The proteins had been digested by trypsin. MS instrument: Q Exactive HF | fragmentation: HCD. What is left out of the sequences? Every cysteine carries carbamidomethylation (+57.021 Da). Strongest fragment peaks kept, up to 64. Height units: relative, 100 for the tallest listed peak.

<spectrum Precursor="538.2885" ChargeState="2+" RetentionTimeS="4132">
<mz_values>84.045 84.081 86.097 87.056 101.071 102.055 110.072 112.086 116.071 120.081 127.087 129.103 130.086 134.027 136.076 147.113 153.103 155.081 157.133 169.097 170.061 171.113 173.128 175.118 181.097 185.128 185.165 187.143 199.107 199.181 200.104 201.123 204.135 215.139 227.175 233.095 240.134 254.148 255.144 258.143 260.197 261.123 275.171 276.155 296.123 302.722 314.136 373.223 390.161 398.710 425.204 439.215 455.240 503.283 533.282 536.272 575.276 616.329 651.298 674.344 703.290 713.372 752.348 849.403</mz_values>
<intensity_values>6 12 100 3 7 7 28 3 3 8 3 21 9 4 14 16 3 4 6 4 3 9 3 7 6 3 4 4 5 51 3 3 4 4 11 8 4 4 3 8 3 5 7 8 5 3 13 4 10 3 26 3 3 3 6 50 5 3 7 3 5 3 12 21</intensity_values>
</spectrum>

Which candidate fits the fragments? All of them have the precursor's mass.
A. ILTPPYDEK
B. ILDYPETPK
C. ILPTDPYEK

ILPTDPYEK, labeled C.

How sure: secure, 99%
Explained peaks:
147.113 → y1
276.155 → y2
439.215 → y3
536.272 → y4
651.298 → y5
752.348 → y6
849.403 → y7
425.204 → y7++
227.175 → b2
129.103 → y1-H2O
130.086 → y1-NH3
258.143 → y2-H2O
199.181 → a2
171.113 → PT-CO internal
181.097 → PT-H2O internal
199.107 → PT internal
261.123 → PY internal
296.123 → PTD-H2O internal
314.136 → PTD internal
703.290 → PTDPYE internal
84.045 → Imm-E-H2O
84.081 → Imm-K-NH3
86.097 → Imm-L/I
102.055 → Imm-E
136.076 → Imm-Y